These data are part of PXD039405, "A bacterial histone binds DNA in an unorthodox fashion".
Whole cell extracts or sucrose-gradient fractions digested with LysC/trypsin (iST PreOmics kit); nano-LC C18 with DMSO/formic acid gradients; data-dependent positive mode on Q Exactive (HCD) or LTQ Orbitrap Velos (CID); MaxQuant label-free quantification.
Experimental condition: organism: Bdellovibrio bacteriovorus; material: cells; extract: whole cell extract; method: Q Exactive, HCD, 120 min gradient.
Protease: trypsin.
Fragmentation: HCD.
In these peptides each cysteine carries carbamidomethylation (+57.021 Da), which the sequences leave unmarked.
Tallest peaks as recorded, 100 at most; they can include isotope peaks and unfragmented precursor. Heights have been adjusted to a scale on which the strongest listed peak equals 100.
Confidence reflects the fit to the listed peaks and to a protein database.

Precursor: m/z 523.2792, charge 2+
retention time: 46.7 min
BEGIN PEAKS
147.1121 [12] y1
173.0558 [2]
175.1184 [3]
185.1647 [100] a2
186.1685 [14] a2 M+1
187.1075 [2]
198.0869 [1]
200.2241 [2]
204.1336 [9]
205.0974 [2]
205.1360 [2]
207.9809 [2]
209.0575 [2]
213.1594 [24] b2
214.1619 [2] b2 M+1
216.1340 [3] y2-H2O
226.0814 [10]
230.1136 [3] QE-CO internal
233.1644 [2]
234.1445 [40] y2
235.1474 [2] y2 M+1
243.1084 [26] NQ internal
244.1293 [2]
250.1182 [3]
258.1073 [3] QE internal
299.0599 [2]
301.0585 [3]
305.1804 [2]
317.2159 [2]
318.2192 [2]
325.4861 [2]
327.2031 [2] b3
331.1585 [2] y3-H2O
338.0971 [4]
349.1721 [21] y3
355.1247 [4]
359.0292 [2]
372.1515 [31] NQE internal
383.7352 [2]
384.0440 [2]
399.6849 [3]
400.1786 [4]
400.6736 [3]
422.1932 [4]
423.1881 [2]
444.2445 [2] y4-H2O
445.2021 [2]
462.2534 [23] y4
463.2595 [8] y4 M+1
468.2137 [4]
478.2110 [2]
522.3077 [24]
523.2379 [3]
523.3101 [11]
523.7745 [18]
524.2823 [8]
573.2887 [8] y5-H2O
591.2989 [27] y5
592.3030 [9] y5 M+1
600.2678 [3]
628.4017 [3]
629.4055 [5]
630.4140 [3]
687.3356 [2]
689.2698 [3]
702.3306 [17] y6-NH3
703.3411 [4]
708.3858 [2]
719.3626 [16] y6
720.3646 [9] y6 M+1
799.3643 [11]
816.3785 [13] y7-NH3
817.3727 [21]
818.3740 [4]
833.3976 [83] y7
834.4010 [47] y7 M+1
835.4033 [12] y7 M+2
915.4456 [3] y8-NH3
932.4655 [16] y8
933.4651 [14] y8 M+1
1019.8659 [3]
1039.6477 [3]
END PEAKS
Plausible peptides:
#1 LVNQEIDSK (secure)
Molecular formula: C44H76N12O17
Error: -1.2 ppm
Share of listed intensity explained: 72%
Bonds covered: 8 of 8
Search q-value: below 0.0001
Source protein: Type I restriction enzyme endonuclease subunit (hsdR, Q6MH63)
Measured neutral mass: 1044.544 Da
Order taken from the database: none